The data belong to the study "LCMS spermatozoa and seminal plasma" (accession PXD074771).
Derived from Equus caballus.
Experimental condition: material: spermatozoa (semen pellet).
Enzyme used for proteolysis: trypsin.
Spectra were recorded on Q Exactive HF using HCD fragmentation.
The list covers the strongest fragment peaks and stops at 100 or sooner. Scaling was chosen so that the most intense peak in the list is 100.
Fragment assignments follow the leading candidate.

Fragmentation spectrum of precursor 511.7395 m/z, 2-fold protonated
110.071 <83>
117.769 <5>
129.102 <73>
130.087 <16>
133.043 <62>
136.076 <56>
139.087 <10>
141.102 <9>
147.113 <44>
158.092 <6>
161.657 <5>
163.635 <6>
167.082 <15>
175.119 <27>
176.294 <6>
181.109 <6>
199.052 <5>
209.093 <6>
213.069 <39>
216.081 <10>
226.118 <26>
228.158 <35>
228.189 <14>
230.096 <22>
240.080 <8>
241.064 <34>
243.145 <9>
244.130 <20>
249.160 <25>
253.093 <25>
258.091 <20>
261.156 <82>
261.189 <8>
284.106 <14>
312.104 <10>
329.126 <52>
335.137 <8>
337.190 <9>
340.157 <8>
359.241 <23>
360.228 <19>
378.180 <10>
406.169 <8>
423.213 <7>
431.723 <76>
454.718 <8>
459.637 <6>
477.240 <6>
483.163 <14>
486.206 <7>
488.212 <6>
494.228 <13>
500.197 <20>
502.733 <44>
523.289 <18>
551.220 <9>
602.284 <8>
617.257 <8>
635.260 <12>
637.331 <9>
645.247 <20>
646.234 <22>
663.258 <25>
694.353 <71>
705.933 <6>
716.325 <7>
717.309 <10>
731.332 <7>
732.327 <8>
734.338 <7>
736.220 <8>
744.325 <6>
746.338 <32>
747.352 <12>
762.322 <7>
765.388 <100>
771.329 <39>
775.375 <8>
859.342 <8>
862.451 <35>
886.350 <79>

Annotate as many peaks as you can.
147.113 = y1, 261.156 = y2, 360.228 = y3, 523.289 = y4, 637.331 = y5, 694.353 = y6, 765.388 = y7, 862.451 = y8, 431.723 = y8(2+), 258.091 = b2, 329.126 = b3, 500.197 = b5, 663.258 = b6, 762.322 = b7, 129.102 = y1-H2O, 130.087 = y1-NH3, 243.145 = y2-H2O, 244.130 = y2-NH3, 423.213 = y8-NH3(2+), 240.080 = b2-H2O, 483.163 = b5-NH3, 645.247 = b6-H2O, 646.234 = b6-NH3, 744.325 = b7-H2O, 859.342 = b8-NH3, 133.043 = a1, 230.096 = a2, 635.260 = a6, 502.733 = prec-H2O(2+), 226.118 = PAG internal, 335.137 = GNY internal, 136.076 = immonium Y

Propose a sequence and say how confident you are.
1. C(+57.02)PAGNYVNK | 99%

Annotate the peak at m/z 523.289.
The ion y4 gives the peak at m/z 523.289; it corresponds to the last 4 residues (YVNK), charge 1+.

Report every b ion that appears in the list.
b2, b3, b5, b6 and b7.